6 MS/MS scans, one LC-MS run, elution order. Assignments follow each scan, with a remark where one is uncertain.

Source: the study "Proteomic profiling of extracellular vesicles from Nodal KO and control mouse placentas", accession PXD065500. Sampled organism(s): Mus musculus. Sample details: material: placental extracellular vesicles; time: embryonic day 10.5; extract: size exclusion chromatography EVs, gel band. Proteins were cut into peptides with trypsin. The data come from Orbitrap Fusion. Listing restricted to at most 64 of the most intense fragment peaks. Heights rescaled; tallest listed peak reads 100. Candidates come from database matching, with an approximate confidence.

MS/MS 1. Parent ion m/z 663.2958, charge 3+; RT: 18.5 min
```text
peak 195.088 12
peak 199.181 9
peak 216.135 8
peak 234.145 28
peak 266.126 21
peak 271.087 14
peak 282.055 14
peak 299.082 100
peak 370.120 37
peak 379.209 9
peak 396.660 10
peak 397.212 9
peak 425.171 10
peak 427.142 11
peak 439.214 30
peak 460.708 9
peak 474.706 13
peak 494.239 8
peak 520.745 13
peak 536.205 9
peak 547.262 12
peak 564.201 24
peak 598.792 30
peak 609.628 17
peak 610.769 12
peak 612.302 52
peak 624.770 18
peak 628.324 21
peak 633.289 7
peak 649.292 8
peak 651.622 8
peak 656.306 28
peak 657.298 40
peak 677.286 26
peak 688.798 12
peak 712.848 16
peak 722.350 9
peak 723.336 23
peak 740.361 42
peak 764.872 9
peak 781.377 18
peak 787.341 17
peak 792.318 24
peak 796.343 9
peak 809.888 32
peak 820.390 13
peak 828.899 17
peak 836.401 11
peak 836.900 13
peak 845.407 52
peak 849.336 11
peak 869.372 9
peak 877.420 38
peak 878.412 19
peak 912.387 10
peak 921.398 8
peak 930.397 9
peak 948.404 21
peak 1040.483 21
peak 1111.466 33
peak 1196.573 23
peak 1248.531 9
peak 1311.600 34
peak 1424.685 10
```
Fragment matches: y2 at 234.145; y3 at 397.212; y6 at 612.302; y7 at 740.361; y8 at 877.420; y8++ at 439.214; y9 at 1040.483; y9++ at 520.745; y11 at 1196.573; y11++ at 598.792; y12 at 1311.600; y12++ at 656.306; y13 at 1424.685; y13++ at 712.848; y14++ at 781.377; y15++ at 809.888; y16++ at 845.407; y17+++ at 609.628; b2 at 299.082; b3 at 370.120; b4 at 427.142; b5 at 564.201; b6 at 677.286; b7 at 792.318; b7++ at 396.660; b8 at 849.336; b8++ at 425.171; b9 at 948.404; b9++ at 474.706; b10 at 1111.466; b11 at 1248.531; b11++ at 624.770; b12++ at 688.798; b15++ at 796.343; b17++ at 921.398; y2-H2O at 216.135; y7-H2O at 722.350; y7-NH3 at 723.336; y16-H2O++ at 836.401; y16-NH3++ at 836.900; b9-H2O at 930.397; b15-H2O++ at 787.341; b17-H2O++ at 912.387; a2 at 271.087; a5 at 536.205; a6 at 649.292; precursor-H2O+++ at 657.298; internal-GH at 195.088; internal-HQ at 266.126; internal-AGHL at 379.209; y8 isotope at 878.412
Leading candidate: C[+58.0055]HAGHLN[+0.9840]GVYHQGGTYSK
Certainty: strong

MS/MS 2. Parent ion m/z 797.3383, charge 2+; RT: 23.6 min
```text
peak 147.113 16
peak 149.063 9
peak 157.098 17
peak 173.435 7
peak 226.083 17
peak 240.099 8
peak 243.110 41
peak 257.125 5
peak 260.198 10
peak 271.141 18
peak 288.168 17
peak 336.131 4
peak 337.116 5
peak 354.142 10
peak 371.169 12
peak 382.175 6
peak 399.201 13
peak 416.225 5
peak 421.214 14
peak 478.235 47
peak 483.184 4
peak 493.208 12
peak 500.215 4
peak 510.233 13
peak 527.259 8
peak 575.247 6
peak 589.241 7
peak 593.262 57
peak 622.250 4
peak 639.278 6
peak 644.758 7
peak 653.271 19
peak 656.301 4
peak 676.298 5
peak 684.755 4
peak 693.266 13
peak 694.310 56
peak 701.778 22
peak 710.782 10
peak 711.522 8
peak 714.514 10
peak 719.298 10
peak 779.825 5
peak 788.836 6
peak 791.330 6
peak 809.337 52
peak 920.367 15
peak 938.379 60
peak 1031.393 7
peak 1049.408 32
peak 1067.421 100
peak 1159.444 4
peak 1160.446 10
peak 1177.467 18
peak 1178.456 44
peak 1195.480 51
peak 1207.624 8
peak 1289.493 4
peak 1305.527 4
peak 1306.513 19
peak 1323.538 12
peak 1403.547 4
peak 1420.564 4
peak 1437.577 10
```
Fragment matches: y1 at 147.113; y2 at 260.198; y3 at 421.214; y4 at 478.235; y5 at 593.262; y6 at 694.310; y7 at 809.337; y8 at 938.379; y9 at 1067.421; y10 at 1195.480; y11 at 1323.538; y12 at 1437.577; y12++ at 719.298; b2 at 157.098; b3 at 271.141; b4 at 399.201; b5 at 527.259; b6 at 656.301; y6-H2O at 676.298; y7-H2O at 791.330; y8-H2O at 920.367; y9-H2O at 1049.408; y10-H2O at 1177.467; y10-NH3 at 1178.456; y10-H2O++ at 589.241; y11-H2O at 1305.527; y11-NH3 at 1306.513; y11-H2O++ at 653.271; y12-NH3 at 1420.564; y12-NH3++ at 710.782; b4-NH3 at 382.175; b5-NH3 at 510.233; b6-NH3 at 639.278; precursor-NH3++ at 788.836; internal-NQ at 243.110; internal-QQ at 257.125; internal-NQQ at 371.169; internal-NQQE at 500.215
Leading candidate: GVNQQEEDTN[+0.9840]GC[+58.0055]LK
Certainty: strong

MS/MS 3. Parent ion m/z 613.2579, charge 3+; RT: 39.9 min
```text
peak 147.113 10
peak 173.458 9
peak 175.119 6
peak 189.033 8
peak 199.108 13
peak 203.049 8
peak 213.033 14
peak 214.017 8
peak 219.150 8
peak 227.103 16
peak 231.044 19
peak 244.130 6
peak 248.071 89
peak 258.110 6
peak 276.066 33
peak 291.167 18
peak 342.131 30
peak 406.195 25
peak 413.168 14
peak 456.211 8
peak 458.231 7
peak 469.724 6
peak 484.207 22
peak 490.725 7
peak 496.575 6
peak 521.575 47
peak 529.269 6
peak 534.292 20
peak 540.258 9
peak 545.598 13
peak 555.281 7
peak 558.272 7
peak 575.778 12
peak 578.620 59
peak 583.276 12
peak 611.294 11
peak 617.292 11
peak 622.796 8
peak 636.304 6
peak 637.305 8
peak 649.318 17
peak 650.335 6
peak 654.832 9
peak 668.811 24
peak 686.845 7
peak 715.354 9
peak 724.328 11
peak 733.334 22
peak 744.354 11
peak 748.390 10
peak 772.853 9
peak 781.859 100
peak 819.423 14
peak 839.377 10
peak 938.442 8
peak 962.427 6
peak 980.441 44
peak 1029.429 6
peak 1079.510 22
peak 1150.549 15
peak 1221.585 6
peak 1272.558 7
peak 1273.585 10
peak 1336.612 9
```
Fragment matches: y1 at 147.113; y3 at 291.167; y4 at 406.195; y5 at 534.292; y6 at 649.318; y7 at 748.390; y8 at 819.423; y9 at 980.441; y9++ at 490.725; y10 at 1079.510; y10++ at 540.258; y11 at 1150.549; y11++ at 575.778; y12 at 1221.585; y12++ at 611.294; y13 at 1336.612; y13++ at 668.811; y14++ at 733.334; y15++ at 781.859; y15+++ at 521.575; b2 at 276.066; y9-H2O at 962.427; y14-H2O++ at 724.328; y15-H2O++ at 772.853; a2 at 248.071; internal-PE-CO at 199.108; internal-PE at 227.103; internal-DK at 244.130; internal-DAA at 258.110; internal-PED at 342.131; internal-PEDA at 413.168; internal-VDKN[+0.9840] at 458.231; internal-PEDAA at 484.207; internal-PEDAAV at 583.276
Leading candidate: NC[+58.0055]PEDAAVC[+58.0055]AVDKN[+0.9840]GSK
Certainty: strong

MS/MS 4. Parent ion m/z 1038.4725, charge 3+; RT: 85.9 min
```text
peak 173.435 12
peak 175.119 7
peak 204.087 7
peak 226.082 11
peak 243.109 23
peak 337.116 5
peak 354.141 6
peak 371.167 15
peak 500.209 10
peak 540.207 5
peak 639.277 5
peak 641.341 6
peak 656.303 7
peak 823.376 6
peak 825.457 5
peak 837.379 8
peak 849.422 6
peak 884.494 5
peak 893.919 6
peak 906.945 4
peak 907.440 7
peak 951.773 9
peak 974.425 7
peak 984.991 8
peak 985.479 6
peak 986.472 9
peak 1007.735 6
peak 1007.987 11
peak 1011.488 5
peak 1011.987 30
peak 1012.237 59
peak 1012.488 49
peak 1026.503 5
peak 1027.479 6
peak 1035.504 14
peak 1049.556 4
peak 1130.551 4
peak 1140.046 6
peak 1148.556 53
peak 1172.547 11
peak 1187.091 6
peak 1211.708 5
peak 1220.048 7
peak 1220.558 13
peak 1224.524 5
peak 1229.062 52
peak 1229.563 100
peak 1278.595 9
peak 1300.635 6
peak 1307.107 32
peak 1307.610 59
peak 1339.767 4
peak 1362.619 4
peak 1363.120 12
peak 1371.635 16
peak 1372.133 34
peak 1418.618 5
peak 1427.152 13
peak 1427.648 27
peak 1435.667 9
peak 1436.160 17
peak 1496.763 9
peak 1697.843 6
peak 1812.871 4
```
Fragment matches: y1 at 175.119; y5 at 641.341; y7 at 825.457; y8 at 986.472; y9 at 1172.547; y10 at 1300.635; y12 at 1496.763; y14 at 1697.843; y14++ at 849.422; y15 at 1812.871; y15++ at 906.945; y18++ at 1035.504; y20++ at 1148.556; y21++ at 1229.062; y22++ at 1278.595; y23++ at 1307.107; y24++ at 1371.635; y25++ at 1435.667; b2 at 243.109; b3 at 371.167; b4 at 500.209; b6 at 656.303; y18-H2O++ at 1026.503; y20-NH3++ at 1140.046; y21-H2O++ at 1220.048; y21-NH3++ at 1220.558; y24-H2O++ at 1362.619; y24-NH3++ at 1363.120; y25-NH3++ at 1427.152; b2-NH3 at 226.082; b3-NH3 at 354.141; b5-NH3 at 540.207; b6-NH3 at 639.277; y15++ isotope at 907.440; y21++ isotope at 1229.563; y23++ isotope at 1307.610; y24++ isotope at 1372.133; y25-NH3++ isotope at 1427.648; y25++ isotope at 1436.160
Leading candidate: NQQEGVC[+58.0055]PEGSIDNSPVKWC[+58.0055]ALSHLER picked at isotope +1
Certainty: strong

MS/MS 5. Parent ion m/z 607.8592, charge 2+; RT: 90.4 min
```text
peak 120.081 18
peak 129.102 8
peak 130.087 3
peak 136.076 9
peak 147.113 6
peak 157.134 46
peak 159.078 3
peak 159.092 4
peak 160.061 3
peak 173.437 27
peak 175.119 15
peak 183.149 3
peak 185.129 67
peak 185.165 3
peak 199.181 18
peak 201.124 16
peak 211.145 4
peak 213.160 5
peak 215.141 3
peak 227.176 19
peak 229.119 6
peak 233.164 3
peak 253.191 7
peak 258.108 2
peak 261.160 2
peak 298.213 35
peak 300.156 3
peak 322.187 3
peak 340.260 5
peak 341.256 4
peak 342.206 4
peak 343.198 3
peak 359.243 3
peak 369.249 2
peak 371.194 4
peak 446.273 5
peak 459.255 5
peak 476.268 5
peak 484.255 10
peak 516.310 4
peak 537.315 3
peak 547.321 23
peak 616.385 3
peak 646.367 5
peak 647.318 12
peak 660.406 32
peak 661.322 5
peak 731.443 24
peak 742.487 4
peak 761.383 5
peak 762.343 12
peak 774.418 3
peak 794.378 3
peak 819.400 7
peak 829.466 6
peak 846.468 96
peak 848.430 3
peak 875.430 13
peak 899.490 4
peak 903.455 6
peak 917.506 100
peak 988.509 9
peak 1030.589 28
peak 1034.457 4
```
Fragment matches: no assignments
Leading candidate: none found

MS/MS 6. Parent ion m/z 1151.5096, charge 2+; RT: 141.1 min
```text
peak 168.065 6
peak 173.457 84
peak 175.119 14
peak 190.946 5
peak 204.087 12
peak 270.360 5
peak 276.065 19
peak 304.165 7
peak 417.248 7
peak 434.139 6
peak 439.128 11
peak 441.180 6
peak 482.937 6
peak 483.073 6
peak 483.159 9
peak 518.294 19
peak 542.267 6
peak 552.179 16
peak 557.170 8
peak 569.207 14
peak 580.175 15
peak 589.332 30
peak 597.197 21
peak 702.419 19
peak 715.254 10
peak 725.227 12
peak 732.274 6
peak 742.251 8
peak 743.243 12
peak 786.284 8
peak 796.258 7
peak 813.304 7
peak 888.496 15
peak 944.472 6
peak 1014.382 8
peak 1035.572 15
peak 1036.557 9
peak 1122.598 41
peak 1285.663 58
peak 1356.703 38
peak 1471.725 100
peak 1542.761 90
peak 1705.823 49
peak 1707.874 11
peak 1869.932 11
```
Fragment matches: y1 at 175.119; y2 at 304.165; y3 at 417.248; y4 at 518.294; y5 at 589.332; y6 at 702.419; y7 at 888.496; y8 at 1035.572; y9 at 1122.598; y10 at 1285.663; y11 at 1356.703; y12 at 1471.725; y13 at 1542.761; y14 at 1705.823; b4 at 434.139; b5 at 597.197; b5-NH3 at 580.175; b6-H2O at 742.251; b6-NH3 at 743.243; b7-H2O at 813.304; a5 at 569.207; internal-C[+58.0055]N at 276.065; internal-C[+58.0055]NY at 439.128; internal-NYY at 441.180
Leading candidate: GTC[+58.0055]NYYAN[+0.9840]AYSFWLATIER
Certainty: weak